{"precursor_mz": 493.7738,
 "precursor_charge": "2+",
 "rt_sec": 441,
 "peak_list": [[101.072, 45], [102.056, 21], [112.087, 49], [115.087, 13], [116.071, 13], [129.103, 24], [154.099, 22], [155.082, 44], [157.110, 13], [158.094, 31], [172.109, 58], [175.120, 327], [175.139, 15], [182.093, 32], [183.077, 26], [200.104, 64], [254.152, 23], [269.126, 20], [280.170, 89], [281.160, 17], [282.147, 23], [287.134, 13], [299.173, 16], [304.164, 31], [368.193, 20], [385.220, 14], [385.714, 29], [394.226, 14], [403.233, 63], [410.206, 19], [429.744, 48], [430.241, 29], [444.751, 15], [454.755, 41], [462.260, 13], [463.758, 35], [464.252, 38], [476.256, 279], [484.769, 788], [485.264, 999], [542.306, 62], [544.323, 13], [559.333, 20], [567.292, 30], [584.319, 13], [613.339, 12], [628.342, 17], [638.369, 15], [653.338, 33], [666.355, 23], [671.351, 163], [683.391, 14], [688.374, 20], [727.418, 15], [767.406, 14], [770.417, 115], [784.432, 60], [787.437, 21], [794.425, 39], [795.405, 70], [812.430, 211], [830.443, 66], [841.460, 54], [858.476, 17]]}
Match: QAVERVER
Reliability: near certain
Molecular formula: C40H71N15O14; Calculated mass: 985.5305 Da; Precursor error: +2.6 ppm; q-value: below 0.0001
Fragment assignments: a1 at 101.07, immonium E at 102.06, immonium R-NH3 at 112.09, y1-H2O at 157.11, y1-NH3 at 158.09, a2 at 172.11, y1 at 175.12, b2-H2O at 182.09, b2-NH3 at 183.08, b2 at 200.10, y4^2 at 280.17, b3-H2O at 281.16, b3-NH3 at 282.15, y2-NH3 at 287.13, b3 at 299.17, y2 at 304.16, y3-H2O at 385.22, y6-NH3^2 at 385.71, y6^2 at 394.23, y3 at 403.23, b4-H2O at 410.21, y7^2 at 429.74, parent-H2O^2 at 484.77, parent-NH3^2 at 485.26, y4-NH3 at 542.31, y4 at 559.33, b5-NH3 at 567.29, b5 at 584.32, b6-NH3 at 666.36, y5-NH3 at 671.35, b6 at 683.39, y5 at 688.37, y6-NH3 at 770.42, a7 at 784.43, b7-H2O at 794.43, b7-NH3 at 795.41, b7 at 812.43, y7-NH3 at 841.46, y7 at 858.48

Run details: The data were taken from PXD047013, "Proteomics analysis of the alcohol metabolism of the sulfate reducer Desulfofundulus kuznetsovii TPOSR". Source organism: Desulfofundulus sp. TPOSR. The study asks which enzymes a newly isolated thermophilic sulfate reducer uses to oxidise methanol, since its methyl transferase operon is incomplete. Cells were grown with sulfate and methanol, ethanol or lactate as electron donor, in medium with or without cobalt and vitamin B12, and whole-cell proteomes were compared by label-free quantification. Sample details: strain: TPOSR (DSM 110707); genome: GCF_011393055.1; material: cells; treatment: lactate (20 mM) as electron donor; time: mid-exponential phase. Protease for the digest: trypsin. Mass spectrometer: Orbitrap Exploris 480. Fragmentation method: HCD.